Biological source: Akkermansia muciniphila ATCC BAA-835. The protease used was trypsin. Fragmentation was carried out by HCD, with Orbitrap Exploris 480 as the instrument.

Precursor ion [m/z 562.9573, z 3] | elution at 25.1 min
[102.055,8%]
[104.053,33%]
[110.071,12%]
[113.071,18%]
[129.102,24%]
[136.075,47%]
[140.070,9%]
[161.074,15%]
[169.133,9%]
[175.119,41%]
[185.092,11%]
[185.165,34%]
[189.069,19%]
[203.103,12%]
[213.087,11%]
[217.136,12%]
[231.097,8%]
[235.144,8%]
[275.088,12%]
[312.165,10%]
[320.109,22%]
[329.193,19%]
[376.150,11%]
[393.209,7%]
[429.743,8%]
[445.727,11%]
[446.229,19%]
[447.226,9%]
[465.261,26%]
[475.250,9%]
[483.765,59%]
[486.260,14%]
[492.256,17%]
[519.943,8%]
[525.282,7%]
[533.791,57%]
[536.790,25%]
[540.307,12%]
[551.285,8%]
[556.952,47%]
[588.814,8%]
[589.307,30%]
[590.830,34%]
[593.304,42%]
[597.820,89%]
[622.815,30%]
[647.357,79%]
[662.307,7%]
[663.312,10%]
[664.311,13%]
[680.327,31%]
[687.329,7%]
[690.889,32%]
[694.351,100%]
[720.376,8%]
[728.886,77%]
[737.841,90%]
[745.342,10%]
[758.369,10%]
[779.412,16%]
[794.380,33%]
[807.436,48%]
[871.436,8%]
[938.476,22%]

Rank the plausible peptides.
1. ETYVQHALREGIDR - firm

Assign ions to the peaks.
a1 at 102.055, imm. H at 110.071, imm. Y at 136.075, y1 at 175.119, a2 at 203.103, b2-H2O at 213.087, b2 at 231.097, b3-H2O at 376.150, y7++ at 429.743, y8++ at 465.261, y12+++ at 486.260, y13+++ at 519.943, y9-NH3++ at 525.282, y9++ at 533.791, parent-H2O+++ at 556.952, y10-H2O++ at 588.814, y10-NH3++ at 589.307, y10++ at 597.820, y11++ at 647.357, y12-NH3++ at 720.376, y12++ at 728.886, y13++ at 779.412
Another precursor seems to contribute: GMMLTTYPGR/2 at m/z 563.77, with b2 at 189.069, b3 at 320.109, y3 at 329.193, y4 at 492.256, y5 at 593.304, y6 at 694.351, y7 at 807.436, y8 at 938.476